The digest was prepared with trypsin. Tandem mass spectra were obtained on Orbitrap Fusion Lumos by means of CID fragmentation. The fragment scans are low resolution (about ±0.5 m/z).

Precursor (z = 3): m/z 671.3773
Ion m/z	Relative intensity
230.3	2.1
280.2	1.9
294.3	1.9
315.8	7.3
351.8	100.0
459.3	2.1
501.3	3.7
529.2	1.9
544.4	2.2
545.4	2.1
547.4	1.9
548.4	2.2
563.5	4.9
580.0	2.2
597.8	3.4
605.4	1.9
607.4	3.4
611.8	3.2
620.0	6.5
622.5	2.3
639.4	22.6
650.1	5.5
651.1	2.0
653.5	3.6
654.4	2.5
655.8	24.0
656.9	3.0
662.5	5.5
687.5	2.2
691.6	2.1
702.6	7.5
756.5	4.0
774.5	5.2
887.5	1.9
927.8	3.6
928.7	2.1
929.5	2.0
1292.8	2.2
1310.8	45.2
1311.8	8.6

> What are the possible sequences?
#1 [TMT6plex]-K[TMT6plex]DPPSAALSGEGATPR, probability 99%

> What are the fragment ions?
315.8 is y6^2, 351.8 is b2^2, 501.3 is y5, 563.5 is b7^2, 607.4 is y13^2, 620.0 is b8^2, 655.8 is y14^2, 687.5 is y7, 702.6 is b2, 774.5 is y8, 887.5 is y9, 1292.8 is y14-H2O, 1310.8 is y14, 1311.8 is y14 isotope

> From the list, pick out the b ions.
b2, b7 and b8.

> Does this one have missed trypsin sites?
n = 1; after K1.